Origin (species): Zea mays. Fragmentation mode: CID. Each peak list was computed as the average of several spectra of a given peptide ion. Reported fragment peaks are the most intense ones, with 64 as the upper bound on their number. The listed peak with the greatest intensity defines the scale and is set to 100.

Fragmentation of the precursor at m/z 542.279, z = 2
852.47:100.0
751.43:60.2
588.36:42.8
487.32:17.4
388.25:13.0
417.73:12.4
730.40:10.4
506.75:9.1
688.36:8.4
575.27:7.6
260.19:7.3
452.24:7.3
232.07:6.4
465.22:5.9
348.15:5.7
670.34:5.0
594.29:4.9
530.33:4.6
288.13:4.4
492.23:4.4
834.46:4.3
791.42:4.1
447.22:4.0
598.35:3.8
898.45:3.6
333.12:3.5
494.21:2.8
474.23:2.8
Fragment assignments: 260.19: y2 | 388.25: y3 | 487.32: y4 | 588.36: y5 | 751.43: y6 | 852.47: y7 | 506.75: y8^2 | 232.07: b2 | 333.12: b3 | 834.46: y7-18 | 417.73: y7-18^2 | 465.22: internal TYTV | 492.23: internal YTVQ
Proposed peptide: AC[+57.0215]TYTVQIK, 99%
Modified residues: carbamidomethylation on C2; Elemental formula: C47H78N12O15S; Bonds covered: 7 of 8